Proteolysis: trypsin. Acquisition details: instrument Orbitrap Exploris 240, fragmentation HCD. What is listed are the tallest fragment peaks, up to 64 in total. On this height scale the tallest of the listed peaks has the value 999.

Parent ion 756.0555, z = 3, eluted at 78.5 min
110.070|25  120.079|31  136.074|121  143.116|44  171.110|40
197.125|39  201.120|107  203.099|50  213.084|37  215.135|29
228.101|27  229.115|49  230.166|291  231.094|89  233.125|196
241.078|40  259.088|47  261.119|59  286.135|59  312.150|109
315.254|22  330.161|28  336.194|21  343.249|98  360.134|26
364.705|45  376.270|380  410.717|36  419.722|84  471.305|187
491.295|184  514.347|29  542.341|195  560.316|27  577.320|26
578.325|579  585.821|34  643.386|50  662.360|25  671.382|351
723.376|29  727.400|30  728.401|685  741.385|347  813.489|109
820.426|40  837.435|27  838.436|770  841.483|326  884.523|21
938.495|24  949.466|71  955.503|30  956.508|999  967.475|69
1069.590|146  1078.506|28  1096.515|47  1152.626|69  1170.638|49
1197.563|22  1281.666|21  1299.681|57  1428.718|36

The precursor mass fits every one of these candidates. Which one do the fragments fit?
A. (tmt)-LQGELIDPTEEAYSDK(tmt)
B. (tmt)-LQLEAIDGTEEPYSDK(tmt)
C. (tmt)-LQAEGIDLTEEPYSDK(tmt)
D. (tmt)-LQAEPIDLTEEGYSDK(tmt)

Answer: C

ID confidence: confident
Interpreted peaks:
376.270 y1
491.295 y2
578.325 y3
741.385 y4
838.436 y5
419.722 y5++
967.475 y6
1096.515 y7
1197.563 y8
343.249 b1
471.305 b2
542.341 b3
671.382 b4
728.401 b5
841.483 b6
956.508 b7
1069.590 b8
1170.638 b9
1299.681 b10
1428.718 b11
560.316 y3-H2O
723.376 y4-H2O
820.426 y5-H2O
410.717 y5-H2O++
949.466 y6-H2O
1078.506 y7-H2O
938.495 b7-H2O
1152.626 b9-H2O
1281.666 b10-H2O
315.254 a1
514.347 a3
643.386 a4
813.489 a6
143.116 internal-GI-CO
171.110 internal-GI
197.125 internal-LT-H2O
201.120 internal-ID-CO
203.099 internal-TE-CO
213.084 internal-TE-H2O
215.135 internal-LT
229.115 internal-ID
231.094 internal-TE
233.125 internal-PY-CO
241.078 internal-EE-H2O
259.088 internal-EE
261.119 internal-PY
286.135 internal-GID
312.150 internal-DLT-H2O
330.161 internal-DLT
360.134 internal-TEE
136.074 immonium Y
230.166 cleaved tag